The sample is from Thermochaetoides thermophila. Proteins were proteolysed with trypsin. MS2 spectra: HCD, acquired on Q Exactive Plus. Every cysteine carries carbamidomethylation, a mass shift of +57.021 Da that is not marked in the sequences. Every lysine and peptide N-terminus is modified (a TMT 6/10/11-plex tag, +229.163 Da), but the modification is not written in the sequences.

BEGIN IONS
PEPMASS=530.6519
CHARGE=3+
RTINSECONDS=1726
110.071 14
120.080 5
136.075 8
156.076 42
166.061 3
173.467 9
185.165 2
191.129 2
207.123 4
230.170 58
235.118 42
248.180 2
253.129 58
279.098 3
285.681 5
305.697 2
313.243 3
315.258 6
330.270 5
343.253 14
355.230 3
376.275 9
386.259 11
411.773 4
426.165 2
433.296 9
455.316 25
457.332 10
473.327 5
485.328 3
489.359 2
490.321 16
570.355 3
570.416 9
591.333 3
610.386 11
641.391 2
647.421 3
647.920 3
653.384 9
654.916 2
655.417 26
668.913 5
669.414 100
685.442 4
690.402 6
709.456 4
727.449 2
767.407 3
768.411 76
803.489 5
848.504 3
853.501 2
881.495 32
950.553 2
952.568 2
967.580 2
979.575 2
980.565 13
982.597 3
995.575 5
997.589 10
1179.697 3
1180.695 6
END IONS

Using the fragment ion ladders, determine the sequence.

Given a precursor m/z of 530.6519 and a charge of 3+, the neutral mass equals 1588.934 Da.

The y ions, taken from the C-terminus, build up from water plus a proton (19.018):
y1 156.076: +137.058 = H
y2 253.129: +97.053 = P
y3 610.386: +357.257 = K(+229.16)
y4 709.456: +99.070 = V
From the last y ion to the intact peptide (MH+): 880.49 = an unassigned stretch

b ions: N-terminus first, starting mass one proton (1.007):
b1 343.253: +342.246 = L/I with the terminal +229.16
b2 490.321: +147.068 = F
b3 653.384: +163.063 = Y
b4 768.411: +115.027 = D
b5 881.495: +113.084 = L/I
b6 980.565: +99.070 = V
Beyond the last b ion, up to the whole peptide (MH+, less water): 591.37 = an unassigned stretch

Peptide: IFYDLVKPH | calculated mass: 1588.938 Da. The steps do not tell L from I, so the letters chosen there are not shown by the ladders.

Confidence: high, 99%
Explained peaks: 669.414 = b7 2+, 768.411 = b4, 230.170 = whole tag, 253.129 = y2, 235.118 = y2-H2O, 156.076 = y1, 881.495 = b5, 455.316 = int. KP, 490.321 = b2, 110.071 = Imm-H, 343.253 = b1, 980.565 = b6, 610.386 = y3, 457.332 = int. VK, 570.416 = int. LVK, 653.384 = b3, 136.075 = Imm-Y, 315.258 = a1, 120.080 = Imm-F, 411.773 = y5 2+, 709.456 = y4, 685.442 = int. DLVK, 355.230 = y4 2+, 279.098 = int. YD, 853.501 = a5, 305.697 = y3 2+, 426.165 = int. FYD, 952.568 = a6